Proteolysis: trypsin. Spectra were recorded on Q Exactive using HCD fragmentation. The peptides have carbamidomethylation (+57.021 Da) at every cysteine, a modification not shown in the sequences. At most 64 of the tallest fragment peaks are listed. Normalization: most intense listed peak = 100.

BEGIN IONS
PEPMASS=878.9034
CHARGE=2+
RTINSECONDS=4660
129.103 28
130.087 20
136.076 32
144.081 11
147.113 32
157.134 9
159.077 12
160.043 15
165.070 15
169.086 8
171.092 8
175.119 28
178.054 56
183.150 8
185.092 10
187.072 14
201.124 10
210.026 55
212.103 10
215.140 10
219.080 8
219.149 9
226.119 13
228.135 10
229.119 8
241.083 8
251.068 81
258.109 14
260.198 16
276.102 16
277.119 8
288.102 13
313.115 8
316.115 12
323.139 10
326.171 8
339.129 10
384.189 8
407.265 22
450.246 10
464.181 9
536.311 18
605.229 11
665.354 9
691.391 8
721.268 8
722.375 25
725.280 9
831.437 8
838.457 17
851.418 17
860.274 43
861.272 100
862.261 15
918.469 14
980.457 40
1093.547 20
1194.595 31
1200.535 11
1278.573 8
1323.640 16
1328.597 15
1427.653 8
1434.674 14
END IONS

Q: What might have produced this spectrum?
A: GTM[Oxidation]QETIEEGEEFLK, confident, 99%

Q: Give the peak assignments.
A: 147.113 [y1+], 260.198 [y2+], 407.265 [y3+], 536.311 [y4+], 665.354 [y5+], 722.375 [y6+], 851.418 [y7+], 980.457 [y8+], 1093.547 [y9+], 1194.595 [y10+], 1323.640 [y11+], 159.077 [b2+], 129.103 [y1-H2O+], 130.087 [y1-NH3+], 1434.674 [y12-NH3+], 288.102 [b3-H2O+], 316.115 [internal EEG]

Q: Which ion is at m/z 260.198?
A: The annotation at m/z 260.198 is y2+, which stands for the last 2 residues (LK), charge 1+.